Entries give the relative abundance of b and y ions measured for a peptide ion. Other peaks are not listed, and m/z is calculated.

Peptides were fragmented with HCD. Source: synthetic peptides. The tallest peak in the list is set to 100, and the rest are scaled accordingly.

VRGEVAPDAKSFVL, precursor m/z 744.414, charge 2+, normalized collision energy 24
231.170	7	y2
256.177	4	b2
378.239	2	y3
442.241	5	b4
448.235	2	b9 2+
465.271	3	y4
512.283	7	b10 2+
541.309	19	b5
555.799	23	b11 2+
593.366	5	y5
612.346	60	b6
629.333	45	b12 2+
664.403	18	y6
678.867	100	b13 2+
709.399	3	b7
824.426	31	b8
876.483	8	y8
895.463	26	b9
947.520	3	y9
1023.558	14	b10
1046.588	1	y10
1110.590	3	b11
1232.652	2	y12
1257.659	2	b12

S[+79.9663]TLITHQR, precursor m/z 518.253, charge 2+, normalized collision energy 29
175.119	9	y1
269.053	6	b2
271.146	6	y4 2+
303.178	15	y2
327.688	14	y5 2+
382.137	16	b3
384.230	20	y6 2+
434.754	9	y7 2+
440.236	24	y3
495.221	1	b4
541.284	94	y4
654.368	100	y5
767.452	13	y6
868.500	2	y7

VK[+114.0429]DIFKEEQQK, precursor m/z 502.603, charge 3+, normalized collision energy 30
147.113	64	y1
275.171	15	y2
342.214	11	b2
395.209	16	y6 2+
403.230	10	y3
457.241	21	b3
468.743	23	y7 2+
525.285	37	y8 2+
532.273	31	y4
570.325	21	b4
582.798	100	y9 2+
616.320	6	b9 2+
661.315	71	y5
703.867	64	y10 2+
717.393	27	b5
789.410	41	y6
936.479	18	y7
1164.589	7	y9

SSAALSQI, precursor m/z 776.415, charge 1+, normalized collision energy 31
246.108	41	b3
260.160	16	y2
317.146	100	b4
347.193	17	y3
430.230	32	b5
460.277	5	y4
517.262	11	b6
645.320	5	b7

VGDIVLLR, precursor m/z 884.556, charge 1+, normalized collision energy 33
175.119	42	y1
272.124	17	b3
288.203	6	y2
385.208	34	b4
401.287	5	y3
484.277	28	b5
500.355	5	y4
597.361	16	b6
613.440	100	y5
710.445	4	b7
728.466	4	y6